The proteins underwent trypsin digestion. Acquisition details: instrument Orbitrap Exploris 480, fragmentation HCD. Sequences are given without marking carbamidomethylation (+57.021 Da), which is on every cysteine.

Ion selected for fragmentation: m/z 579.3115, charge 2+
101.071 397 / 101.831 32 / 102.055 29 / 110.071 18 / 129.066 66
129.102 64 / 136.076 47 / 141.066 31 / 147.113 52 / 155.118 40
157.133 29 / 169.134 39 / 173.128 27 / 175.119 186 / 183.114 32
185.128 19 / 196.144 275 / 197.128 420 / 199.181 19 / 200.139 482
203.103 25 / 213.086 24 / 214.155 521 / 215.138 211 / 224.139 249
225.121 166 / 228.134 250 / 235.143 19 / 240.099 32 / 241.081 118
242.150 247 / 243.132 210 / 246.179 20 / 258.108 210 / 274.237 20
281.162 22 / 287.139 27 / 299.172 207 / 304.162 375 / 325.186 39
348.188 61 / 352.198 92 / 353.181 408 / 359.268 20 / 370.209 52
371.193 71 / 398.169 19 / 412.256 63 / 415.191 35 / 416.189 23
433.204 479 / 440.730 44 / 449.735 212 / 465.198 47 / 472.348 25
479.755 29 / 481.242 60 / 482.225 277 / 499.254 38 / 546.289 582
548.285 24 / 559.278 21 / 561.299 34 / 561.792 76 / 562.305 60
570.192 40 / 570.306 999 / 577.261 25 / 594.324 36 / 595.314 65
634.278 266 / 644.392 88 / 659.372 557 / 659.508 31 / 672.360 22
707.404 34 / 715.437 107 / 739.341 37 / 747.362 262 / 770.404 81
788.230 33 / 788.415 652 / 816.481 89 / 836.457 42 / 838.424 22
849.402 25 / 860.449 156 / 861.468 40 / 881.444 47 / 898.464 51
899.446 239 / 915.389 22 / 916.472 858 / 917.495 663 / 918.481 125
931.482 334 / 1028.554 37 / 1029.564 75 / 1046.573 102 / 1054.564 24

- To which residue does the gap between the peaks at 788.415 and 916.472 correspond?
  The peaks are 128.057 apart, matching glutamine (Q) with residue mass 128.059.

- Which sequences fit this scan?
  #1 QLQELIEER (prob. 0.99)

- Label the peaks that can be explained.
  570.306: prec-H2O^2; 916.472: y7; 788.415: y6; 546.289: y4; 659.372: y5; 214.155: a2; 433.204: y3; 353.181: b3-NH3; 101.071: a1; 304.162: y2; 482.225: b4-NH3; 224.139: b2-H2O; 242.150: b2; 899.446: y7-NH3; 449.735: y7-H2O^2; 215.138: int EL-CO; 258.108: int QE; 243.132: int EL; 175.119: y1; 225.121: b2-NH3; 352.198: b3-H2O; 770.404: y6-H2O; 1029.564: y8; 371.193: int LQE; 595.314: b5-NH3; 481.242: b4-H2O; 370.209: b3; 898.464: y7-H2O; 836.457: b7-H2O; 499.254: b4; 594.324: b5-H2O; 415.191: y3-H2O; 707.404: b6-H2O; 240.099: int QE-H2O; 102.055: immonium E; 287.139: y2-NH3
Probably mixed in: NIALLGNDGSGK, charge 2, m/z 579.81; its peaks: 147.113: y1; 228.134: b2; 299.172: b3; 348.188: y4; 412.256: b4; 577.261: y6; 634.278: y7; 747.362: y8; 860.449: y9; 931.482: y10